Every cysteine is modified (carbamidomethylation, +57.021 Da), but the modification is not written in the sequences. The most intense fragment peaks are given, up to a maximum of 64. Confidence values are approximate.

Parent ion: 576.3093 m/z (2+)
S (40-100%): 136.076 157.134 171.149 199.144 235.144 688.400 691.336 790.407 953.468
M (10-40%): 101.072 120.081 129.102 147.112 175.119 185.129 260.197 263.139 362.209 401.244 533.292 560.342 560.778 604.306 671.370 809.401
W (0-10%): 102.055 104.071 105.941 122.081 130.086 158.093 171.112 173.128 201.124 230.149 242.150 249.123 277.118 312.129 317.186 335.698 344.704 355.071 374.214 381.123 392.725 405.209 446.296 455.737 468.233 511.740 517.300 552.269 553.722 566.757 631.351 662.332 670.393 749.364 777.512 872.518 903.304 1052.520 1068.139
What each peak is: 175.119: y(1)+ | 374.214: y(3)+ | 604.306: y(5)+ | 691.336: y(6)+ | 790.407: y(7)+ | 953.468: y(8)+ | 199.144: b(2)+ | 362.209: b(3)+ | 158.093: y(1)-NH3+ | 468.233: y(8)-H2O++ | 631.351: b(6)-H2O+ | 171.149: a(2)+ | 235.144: int(VY-CO) | 263.139: int(VY) | 101.072: imm. Q | 102.055: imm. E | 136.076: imm. Y
Interpretation: VVYVSTEQAR - 99%
Modified residues: none; Precursor error: +5.0 ppm; Intensity explained: 53%; Bond coverage: 6 of 9; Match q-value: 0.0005; Observed mass: 1150.604 Da

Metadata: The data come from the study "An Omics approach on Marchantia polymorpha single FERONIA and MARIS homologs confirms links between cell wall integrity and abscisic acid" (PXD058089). The specimen is from Marchantia polymorpha. Sample details: run type: fraction series; material: thallus with rhizoids; pooled conditions: Tak-1, Tak-2, Mpfer-1, Mpmri-1; extract: strong cation exchange fractionation; fraction: SCX fraction 6. The digestion used trypsin. Acquired on Q Exactive Plus with HCD.